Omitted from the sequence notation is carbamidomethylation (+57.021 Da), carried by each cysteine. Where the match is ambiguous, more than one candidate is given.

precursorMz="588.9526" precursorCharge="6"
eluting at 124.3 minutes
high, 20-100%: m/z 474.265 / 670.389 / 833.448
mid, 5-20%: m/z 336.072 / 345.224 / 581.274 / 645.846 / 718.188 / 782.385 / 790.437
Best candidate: SEVSDVFNAVIDGTDATMLSGESANGKYPVEAVR (60%)
Ions assigned:
345.224	y3+
474.265	y4+
645.846	y12++
670.389	y6+
782.385	y15++
833.448	y7+

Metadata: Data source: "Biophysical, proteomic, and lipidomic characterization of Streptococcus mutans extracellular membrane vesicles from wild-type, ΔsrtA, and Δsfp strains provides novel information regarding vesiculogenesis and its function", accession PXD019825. The sample derives from Streptococcus mutans serotype C. Proteolytic enzyme: trypsin. MS used: Q Exactive HF.